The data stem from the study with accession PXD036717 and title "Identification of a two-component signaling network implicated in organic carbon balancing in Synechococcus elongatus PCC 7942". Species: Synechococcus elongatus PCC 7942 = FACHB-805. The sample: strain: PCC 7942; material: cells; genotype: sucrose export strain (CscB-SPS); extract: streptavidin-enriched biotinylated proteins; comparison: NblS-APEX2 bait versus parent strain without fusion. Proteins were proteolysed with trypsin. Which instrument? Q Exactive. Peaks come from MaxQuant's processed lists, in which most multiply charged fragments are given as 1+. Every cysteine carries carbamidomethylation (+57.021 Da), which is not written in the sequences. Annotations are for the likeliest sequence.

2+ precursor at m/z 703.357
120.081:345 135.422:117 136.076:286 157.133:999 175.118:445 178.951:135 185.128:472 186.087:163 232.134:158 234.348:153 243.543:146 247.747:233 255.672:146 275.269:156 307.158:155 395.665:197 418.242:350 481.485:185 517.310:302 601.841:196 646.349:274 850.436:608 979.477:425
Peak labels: 120.081 (imm F), 157.133 (a2+), 175.118 (y1+), 185.128 (b2+), 186.087 (internal GQ), 418.242 (y4+), 517.310 (y5+), 646.349 (y6+), 850.436 (y8+), 979.477 (y9+)
Shortlist:
* ALGGQEGFEVGSVR: 0.99
Modified residues: none
Intensity explained: 66%
Bonds covered: 7 of 13
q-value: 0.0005
Precursor neutral mass: 1404.699 Da